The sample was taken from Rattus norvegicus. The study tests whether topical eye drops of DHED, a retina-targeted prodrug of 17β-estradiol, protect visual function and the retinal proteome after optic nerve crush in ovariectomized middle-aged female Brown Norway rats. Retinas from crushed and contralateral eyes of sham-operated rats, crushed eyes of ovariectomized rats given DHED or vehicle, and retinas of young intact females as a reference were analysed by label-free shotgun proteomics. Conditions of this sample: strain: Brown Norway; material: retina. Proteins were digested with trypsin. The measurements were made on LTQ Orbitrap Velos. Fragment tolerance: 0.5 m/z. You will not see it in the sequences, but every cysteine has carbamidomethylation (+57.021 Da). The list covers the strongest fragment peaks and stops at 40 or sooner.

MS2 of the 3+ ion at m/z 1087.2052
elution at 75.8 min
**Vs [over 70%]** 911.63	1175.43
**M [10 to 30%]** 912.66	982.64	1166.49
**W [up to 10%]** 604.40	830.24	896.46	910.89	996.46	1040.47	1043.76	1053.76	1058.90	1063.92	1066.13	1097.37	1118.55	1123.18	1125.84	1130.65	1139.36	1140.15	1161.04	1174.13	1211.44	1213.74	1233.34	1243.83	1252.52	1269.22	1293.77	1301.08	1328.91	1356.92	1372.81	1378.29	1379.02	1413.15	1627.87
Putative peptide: FGENHAIMGVAFTWVMALACAAPPLVGWSR (prob. 0.60)
Observed mass: 3258.594 Da
Labelled peaks: 604.40 (y5); 911.63 (y8 +PPL); 982.64 (y9 +A); 1053.76 (y10 +A); 1213.74 (y11 +C); 896.46 (b16 2+); 1175.43 (b22 2+); 1328.91 (b25 2+ +PPL); 1378.29 (b26 2+ +V); 1293.77 (y24-H2O 2+); 1130.65 (b21-H2O 2+); 1166.49 (b22-H2O 2+); 912.66 (y8 isotope)